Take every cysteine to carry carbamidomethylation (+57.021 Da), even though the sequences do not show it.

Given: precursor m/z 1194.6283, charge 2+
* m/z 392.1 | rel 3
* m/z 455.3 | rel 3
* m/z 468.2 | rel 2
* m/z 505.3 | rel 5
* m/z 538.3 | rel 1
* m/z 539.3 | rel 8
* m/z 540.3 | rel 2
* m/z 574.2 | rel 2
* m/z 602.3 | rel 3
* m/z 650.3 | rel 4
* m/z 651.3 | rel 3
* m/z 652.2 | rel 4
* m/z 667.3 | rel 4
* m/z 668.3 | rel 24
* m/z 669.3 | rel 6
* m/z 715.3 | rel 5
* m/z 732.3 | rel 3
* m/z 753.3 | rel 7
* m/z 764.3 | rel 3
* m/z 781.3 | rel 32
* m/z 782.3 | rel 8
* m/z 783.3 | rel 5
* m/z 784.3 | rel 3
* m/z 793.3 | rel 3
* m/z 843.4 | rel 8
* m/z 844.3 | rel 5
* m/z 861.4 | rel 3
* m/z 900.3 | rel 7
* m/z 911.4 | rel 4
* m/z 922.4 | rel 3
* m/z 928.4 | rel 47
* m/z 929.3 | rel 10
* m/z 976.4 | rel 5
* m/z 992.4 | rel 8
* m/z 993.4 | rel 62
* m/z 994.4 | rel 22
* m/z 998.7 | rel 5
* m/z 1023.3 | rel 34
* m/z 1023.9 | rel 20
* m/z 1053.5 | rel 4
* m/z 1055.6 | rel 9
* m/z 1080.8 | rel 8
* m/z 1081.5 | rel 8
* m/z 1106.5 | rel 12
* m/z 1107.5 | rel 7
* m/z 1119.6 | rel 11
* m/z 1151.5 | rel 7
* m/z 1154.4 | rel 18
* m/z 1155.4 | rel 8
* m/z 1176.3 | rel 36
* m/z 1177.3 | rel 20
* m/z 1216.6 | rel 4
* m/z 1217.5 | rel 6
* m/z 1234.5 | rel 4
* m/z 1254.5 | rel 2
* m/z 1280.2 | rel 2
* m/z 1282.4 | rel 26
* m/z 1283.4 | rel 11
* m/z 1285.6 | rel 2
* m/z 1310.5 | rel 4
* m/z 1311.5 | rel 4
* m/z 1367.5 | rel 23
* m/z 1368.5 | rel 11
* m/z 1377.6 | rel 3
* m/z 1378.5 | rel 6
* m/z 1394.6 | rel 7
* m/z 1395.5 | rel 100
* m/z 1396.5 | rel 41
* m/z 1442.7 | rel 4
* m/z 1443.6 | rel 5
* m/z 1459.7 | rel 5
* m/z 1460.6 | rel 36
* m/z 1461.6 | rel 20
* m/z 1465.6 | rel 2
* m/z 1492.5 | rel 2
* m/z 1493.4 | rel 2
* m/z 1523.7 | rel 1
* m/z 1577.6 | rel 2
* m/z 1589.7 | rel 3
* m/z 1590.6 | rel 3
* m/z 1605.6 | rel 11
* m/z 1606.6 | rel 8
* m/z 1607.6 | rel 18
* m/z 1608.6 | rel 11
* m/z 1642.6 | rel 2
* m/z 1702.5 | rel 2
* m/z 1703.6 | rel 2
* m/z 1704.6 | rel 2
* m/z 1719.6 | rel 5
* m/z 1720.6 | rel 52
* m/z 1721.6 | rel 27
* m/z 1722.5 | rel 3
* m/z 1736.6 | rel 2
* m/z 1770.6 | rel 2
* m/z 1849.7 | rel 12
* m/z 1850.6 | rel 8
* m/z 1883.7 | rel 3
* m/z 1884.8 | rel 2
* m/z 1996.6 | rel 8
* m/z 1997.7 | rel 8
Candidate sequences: {"INDR[Label:13C(6)]FEFPEQLPLDEFLQK[Label:2H(4)]": 0.99}
Cleavages seen: 16 of 18
Source protein: Ubiquitin carboxyl-terminal hydrolase 7 (USP7, Q93009)
Protein positions: 421-439
Taxon: Homo sapiens
Neutral mass: 2387.242 Da
Residues the ladder does not order: I1-N2, P8-E9
Marked peaks: b11 1395.5, y8 993.4, b14 1720.6, b7 928.4, b11 13C 1396.5, y12 1460.6, y16++ 1023.3, b6 781.3, b14 13C 1721.6, b10 1282.4, y5 668.3, a11 1367.5, y8 13C 994.4, y12 13C 1461.6, b9 1154.4, y13 1607.6, b15 1849.7, y9 1106.5, b10 13C 1283.4, y13 13C 1608.6, b18++ 1119.6, b13 1605.6, b7 13C 929.3, b17++ 1055.6, b16 1996.6, b13 13C 1606.6, y17++ 1080.8, b16 13C 1997.7, b9 13C 1155.4, b6 13C 782.3, b15 13C 1850.6, y4 539.3, y9 13C 1107.5, a6 753.3, a7 900.3, y10-NH3 1217.5, b11-NH3 1378.5, y5 13C 669.3, y8-NH3 976.4, b4 505.3, y12-NH3 1443.6, y10 1234.5, y5-H2O 650.3, y12-H2O 1442.7, y10-H2O 1216.6, b5 652.2, b7-NH3 911.4, b11-H2O 1377.6, y3 392.1, y13-H2O 1589.7, y15 1883.7, b6-NH3 764.3, b14-NH3 1703.6, a10 1254.5, y14 1736.6, b12 13C 1493.4, b12 1492.5, y15 13C 1884.8, y4 13C 540.3, b14-NH3 13C 1704.6

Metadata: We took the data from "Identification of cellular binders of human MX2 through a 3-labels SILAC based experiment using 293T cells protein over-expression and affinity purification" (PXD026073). The sample is from Homo sapiens. Sample conditions: strain: 293T; material: cell lysate; extract: streptavidin affinity purification. Protease: trypsin. Data acquired on LTQ Orbitrap Velos. Fragment m/z values are accurate only to about 0.5.